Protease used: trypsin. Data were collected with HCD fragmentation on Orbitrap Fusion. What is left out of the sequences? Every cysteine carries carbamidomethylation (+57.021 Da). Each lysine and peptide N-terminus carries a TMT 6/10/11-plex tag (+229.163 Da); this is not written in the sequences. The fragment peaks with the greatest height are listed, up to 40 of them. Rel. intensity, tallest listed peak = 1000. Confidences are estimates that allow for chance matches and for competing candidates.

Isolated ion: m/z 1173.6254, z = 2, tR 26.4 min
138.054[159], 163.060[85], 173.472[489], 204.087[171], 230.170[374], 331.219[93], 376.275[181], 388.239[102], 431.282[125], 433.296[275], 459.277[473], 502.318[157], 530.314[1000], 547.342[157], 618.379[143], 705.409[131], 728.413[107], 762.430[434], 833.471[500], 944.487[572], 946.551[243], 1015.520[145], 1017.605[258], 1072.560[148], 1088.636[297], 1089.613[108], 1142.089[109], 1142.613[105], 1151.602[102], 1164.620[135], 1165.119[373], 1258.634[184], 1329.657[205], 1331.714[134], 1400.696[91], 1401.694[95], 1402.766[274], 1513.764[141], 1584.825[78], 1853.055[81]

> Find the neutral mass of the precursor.
Applying (m/z − 1.00728) × 2 yields 2345.236 Da.

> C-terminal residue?
Lysine, i.e. K.

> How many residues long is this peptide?
The peptide has 21 residues.

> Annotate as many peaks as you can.
376.275 y1+, 433.296 y2+, 547.342 y3+, 618.379 y4+, 705.409 y5+, 762.430 y6+, 833.471 y7+, 946.551 y8+, 1017.605 y9+, 1088.636 y10+, 1331.714 y12+, 1402.766 y13+, 331.219 b1+, 388.239 b2+, 459.277 b3+, 530.314 b4+, 728.413 b6+, 944.487 b8+, 1015.520 b9+, 1072.560 b10+, 1258.634 b11+, 1329.657 b12+, 1400.696 b13+, 1513.764 b14+, 1584.825 b15+, 431.282 a3+, 502.318 a4+, 1164.620 precursor-H2O++, 1165.119 precursor-NH3++, 230.170 cleaved tag, 1401.694 b13+ isotope

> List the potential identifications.
TGAAPTTDAGWAALAGSANGK
Estimated confidence: high